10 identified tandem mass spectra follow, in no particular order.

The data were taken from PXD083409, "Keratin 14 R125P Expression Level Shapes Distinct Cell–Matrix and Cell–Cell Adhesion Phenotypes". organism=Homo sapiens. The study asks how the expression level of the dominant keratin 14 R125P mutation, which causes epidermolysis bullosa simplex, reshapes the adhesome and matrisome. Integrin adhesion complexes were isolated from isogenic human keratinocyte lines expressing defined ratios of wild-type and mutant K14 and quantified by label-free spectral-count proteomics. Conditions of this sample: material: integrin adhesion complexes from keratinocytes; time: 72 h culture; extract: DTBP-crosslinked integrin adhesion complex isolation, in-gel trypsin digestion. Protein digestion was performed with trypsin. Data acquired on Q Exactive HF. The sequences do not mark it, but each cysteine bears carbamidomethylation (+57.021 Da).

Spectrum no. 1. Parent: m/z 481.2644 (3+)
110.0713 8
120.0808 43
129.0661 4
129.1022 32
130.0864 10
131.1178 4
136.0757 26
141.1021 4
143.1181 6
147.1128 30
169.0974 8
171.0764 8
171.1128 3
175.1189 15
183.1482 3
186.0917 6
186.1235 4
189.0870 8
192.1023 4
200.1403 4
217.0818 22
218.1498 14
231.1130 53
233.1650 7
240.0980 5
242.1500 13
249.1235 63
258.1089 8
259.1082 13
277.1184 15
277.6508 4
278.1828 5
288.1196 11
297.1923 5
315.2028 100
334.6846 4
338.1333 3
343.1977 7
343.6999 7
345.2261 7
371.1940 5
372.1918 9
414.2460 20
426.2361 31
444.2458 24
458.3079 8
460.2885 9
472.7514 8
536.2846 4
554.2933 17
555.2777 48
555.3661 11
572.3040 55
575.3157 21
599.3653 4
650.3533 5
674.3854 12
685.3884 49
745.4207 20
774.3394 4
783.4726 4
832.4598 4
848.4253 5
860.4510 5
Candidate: YTEHKDIPLGIR
Reliability: fairly high
Could also be: n/a
Fragment ions:
136.08  Imm-Y
175.12  y1
555.37  y5
110.07  Imm-H
458.31  y4
345.23  y3
278.18  y5^2+
783.47  y7
774.34  b6

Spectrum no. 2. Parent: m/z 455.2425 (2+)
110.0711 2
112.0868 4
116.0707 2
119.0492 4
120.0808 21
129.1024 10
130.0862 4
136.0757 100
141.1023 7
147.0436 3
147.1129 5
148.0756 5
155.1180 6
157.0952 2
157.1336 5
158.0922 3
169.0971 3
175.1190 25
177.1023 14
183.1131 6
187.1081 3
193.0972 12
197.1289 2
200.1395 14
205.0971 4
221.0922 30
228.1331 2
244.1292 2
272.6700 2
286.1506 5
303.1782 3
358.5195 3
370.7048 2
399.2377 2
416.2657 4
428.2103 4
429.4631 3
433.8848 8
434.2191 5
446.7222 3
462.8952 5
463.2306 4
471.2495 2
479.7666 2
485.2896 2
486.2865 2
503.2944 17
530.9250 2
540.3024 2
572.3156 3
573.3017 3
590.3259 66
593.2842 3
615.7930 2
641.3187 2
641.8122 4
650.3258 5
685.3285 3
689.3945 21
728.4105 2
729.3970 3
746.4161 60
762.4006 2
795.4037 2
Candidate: YGVSSLQR
Reliability: high
Could also be: n/a
Fragment ions:
136.08  Imm-Y
590.33  y5
746.42  y7
221.09  b2
175.12  y1
689.39  y6
503.29  y4
193.10  a2
286.15  y2-NH3
416.27  y3
112.09  Imm-R-NH3
169.10  int. VS-H2O
572.32  y5-H2O
303.18  y2
573.30  y5-NH3
187.11  int. VS
158.09  y1-NH3
728.41  y7-H2O
244.13  int. GVS
399.24  y3-NH3

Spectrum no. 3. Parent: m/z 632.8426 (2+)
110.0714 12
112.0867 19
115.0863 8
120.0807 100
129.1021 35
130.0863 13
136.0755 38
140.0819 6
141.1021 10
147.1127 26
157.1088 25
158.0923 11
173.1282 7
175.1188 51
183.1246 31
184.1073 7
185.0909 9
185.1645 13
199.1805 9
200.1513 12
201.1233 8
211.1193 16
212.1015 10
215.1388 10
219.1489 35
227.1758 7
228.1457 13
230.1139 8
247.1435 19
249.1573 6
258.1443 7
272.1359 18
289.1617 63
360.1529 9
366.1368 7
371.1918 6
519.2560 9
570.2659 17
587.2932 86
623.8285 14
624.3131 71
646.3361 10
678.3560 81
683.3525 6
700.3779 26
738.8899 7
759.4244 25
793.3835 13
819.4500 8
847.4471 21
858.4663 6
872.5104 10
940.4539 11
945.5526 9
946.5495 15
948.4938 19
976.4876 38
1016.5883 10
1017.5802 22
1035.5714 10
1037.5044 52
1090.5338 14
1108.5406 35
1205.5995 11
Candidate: QTYIIQELEK
Reliability: fairly high
Could also be: n/a
Fragment ions:
136.08  Imm-Y
129.10  y1-H2O
147.11  y1
759.42  y6
130.09  y1-NH3
1035.57  y8
872.51  y7
212.10  b2-H2O
646.34  y5
230.11  b2
258.14  y2-H2O

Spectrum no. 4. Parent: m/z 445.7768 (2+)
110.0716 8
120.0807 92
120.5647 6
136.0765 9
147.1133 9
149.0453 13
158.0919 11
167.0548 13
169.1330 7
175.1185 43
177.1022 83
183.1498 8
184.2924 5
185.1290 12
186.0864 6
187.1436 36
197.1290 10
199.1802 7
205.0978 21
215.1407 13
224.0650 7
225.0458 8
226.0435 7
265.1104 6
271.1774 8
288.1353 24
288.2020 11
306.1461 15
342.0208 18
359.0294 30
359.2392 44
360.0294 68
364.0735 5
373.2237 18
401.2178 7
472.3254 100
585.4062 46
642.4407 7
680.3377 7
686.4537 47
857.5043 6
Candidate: GFTLIALR
Reliability: high
Could also be: n/a
Fragment ions:
472.33  y4
120.08  Imm-F
177.10  a2
686.45  y6
585.41  y5
359.24  y3
175.12  y1
288.14  b3-H2O
205.10  b2
306.15  b3
185.13  int. IA
158.09  y1-NH3
288.20  y2
271.18  y2-NH3
401.22  b4-H2O

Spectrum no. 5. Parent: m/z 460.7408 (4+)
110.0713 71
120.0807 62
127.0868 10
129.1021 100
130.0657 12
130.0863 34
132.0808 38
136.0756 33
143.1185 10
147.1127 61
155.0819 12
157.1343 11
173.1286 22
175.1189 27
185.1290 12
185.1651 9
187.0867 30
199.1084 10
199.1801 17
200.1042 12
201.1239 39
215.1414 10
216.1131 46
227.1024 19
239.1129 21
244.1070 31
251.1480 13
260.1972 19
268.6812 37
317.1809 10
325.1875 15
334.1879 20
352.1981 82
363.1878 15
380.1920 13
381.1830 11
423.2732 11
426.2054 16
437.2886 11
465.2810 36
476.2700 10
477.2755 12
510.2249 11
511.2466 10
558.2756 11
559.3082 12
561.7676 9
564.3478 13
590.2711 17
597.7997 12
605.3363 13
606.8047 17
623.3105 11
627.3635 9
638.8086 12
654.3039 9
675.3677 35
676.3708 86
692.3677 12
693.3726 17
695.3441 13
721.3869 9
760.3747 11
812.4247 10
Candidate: ITHLVPGTFNHLESM[+15.9949]K
Reliability: high
Could also be: n/a
Fragment ions:
129.10  y1-H2O
352.20  b3
110.07  Imm-H
120.08  Imm-F
147.11  y1
465.28  b4
130.09  y1-NH3
334.19  b3-H2O
606.80  y11-CH4SO^2+
590.27  y10^2+
426.21  y11^3+
380.19  int. HLE
564.35  b5
638.81  y11^2+
559.31  y5-CH4SO
623.31  y5
437.29  a4
760.37  y6
510.22  y4
381.18  y3
558.28  y10-CH4SO^2+
511.25  y8^2+
215.14  b2
317.18  y3-CH4SO
561.77  y9^2+
721.39  b13-H2O^2+
654.30  int. PGTFNH

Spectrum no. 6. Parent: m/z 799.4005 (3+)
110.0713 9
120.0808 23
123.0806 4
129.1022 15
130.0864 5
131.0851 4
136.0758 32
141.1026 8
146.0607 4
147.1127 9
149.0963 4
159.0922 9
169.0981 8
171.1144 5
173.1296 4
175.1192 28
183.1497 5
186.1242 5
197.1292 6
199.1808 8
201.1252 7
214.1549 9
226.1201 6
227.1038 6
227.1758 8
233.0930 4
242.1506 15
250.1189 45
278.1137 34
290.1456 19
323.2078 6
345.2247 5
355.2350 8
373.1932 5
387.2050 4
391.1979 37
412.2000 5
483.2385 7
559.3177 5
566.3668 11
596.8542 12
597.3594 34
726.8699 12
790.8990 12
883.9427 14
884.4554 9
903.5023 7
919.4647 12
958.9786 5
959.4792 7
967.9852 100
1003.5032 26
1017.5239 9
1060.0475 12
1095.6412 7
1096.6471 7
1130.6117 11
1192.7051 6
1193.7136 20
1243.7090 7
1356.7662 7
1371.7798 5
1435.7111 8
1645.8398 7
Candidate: NYLAPAWGAPWVINNPARDDR
Reliability: fairly high
Could also be: n/a
Fragment ions:
967.99  y17^2+
250.12  a2
391.20  b3
278.11  b2
136.08  Imm-Y
175.12  y1
1003.50  y18^2+
290.15  y2
883.94  y15^2+
726.87  y12^2+
1060.05  y19^2+
919.46  y16^2+
790.90  y14^2+
159.09  Imm-W
169.10  int. AP
1435.71  y12-NH3
141.10  int. AP-CO
483.24  int. PAWGA
959.48  y17-NH3^2+
226.12  int. GAP
412.20  int. PAWG
958.98  y17-H2O^2+

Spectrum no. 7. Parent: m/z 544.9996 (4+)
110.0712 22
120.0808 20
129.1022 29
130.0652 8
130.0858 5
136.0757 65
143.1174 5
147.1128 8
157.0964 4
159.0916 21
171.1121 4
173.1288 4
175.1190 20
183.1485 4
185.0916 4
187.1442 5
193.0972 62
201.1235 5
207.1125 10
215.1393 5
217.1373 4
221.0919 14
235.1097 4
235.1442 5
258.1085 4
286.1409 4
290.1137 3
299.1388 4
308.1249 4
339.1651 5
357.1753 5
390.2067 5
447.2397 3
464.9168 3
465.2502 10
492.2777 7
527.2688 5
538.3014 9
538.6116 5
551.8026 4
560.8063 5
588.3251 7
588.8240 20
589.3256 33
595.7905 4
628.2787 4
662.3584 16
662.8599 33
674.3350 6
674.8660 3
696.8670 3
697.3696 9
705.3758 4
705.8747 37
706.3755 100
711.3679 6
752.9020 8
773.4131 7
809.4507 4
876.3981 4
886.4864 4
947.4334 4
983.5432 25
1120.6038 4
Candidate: QEVPSWLENM[+15.9949]AYEHHYK
Reliability: fairly high
Could also be: n/a
Fragment ions:
136.08  Imm-Y
129.10  y1-H2O
110.07  Imm-H
159.09  Imm-W
147.11  y1
357.18  b3
130.09  y1-NH3
339.17  b3-H2O
947.43  y7
876.40  y6
258.11  b2
447.24  y3

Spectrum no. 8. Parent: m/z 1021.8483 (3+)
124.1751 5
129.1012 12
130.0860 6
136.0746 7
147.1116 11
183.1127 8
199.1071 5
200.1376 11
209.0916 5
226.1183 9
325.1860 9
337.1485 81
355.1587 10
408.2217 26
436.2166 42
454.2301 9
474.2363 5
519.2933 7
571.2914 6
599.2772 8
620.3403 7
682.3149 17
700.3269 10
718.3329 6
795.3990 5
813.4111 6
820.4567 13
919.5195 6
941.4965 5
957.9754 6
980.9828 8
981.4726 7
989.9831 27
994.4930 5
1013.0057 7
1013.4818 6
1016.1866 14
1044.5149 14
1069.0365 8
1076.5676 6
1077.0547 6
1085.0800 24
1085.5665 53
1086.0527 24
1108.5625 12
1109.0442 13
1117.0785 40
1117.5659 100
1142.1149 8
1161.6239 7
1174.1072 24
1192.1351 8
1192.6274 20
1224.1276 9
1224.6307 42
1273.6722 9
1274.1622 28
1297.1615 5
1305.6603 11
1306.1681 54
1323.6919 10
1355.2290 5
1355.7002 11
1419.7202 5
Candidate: EPQVYTLPPSREEM[+15.9949]TKNQVSLTCLVK
Reliability: fairly high
Could also be: n/a
Fragment ions:
337.15  b3-H2O
436.22  b4-H2O
1192.63  y21-CH4SO^2+ isotope
820.46  y7
129.10  y1-H2O
1108.56  y19-NH3^2+
147.11  y1
1305.66  y22^2+
700.33  b6-H2O
355.16  b3
325.19  int. PQV
454.23  b4
1224.13  y21^2+
599.28  b5-H2O
1192.14  y21-CH4SO^2+
620.34  y5
1161.62  y10
136.07  Imm-Y
519.29  y4
919.52  y8
718.33  b6
130.09  y1-NH3
813.41  b7-H2O
209.09  b2-H2O
1297.16  y22-NH3^2+
199.11  a2
474.24  int. TCLV

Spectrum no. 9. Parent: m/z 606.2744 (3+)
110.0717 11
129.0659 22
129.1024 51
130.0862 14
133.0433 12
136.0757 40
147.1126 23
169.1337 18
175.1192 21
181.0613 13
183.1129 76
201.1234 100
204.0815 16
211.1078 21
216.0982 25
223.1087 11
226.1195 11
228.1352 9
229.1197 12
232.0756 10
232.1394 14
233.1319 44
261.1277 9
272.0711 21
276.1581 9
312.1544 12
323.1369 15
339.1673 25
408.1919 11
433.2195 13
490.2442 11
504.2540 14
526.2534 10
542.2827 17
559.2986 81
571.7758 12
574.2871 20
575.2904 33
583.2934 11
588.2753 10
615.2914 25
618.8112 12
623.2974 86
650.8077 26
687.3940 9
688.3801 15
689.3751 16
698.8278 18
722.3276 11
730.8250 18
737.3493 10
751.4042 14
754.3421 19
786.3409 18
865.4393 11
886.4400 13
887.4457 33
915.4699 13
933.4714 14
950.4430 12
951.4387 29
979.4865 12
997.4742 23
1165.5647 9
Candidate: EVQCASYNNKPFM[+15.9949]GR
Reliability: high
Could also be: n/a
Fragment ions:
201.12  a2
623.30  y5
559.30  y5-CH4SO
136.08  Imm-Y
650.81  y11^2+
339.17  b3-H2O
615.29  y10^2+
211.11  b2-H2O
175.12  y1
786.34  y13-NH3^2+
730.83  y12^2+
698.83  y12-CH4SO^2+
232.14  y2
751.40  y6
433.22  y7^2+
133.04  Imm-C(cam)
571.78  y9^2+
229.12  b2
979.49  y8
618.81  y11-CH4SO^2+
312.15  y5^2+
865.44  y7
583.29  y10-CH4SO^2+
490.24  y8^2+
526.25  y4
687.39  y6-CH4SO

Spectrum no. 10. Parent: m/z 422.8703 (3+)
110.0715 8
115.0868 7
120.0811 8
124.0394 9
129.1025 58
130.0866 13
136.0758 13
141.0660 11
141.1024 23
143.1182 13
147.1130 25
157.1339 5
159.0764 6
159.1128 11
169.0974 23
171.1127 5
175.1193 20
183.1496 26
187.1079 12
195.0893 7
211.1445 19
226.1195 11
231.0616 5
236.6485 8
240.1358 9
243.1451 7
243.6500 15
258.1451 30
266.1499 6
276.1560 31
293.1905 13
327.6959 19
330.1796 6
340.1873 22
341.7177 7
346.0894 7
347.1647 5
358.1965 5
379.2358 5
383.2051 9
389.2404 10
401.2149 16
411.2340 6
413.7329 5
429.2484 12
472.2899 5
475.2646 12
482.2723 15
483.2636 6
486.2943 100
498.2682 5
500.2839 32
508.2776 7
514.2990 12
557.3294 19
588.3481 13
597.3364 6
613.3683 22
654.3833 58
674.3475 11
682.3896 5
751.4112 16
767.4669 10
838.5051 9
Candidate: ADDDVYIKGDR
Reliability: fairly high
Could also be: n/a
Fragment ions:
175.12  y1
751.41  y6
588.35  y5
136.08  Imm-Y
475.26  y4
159.08  a2
347.16  y3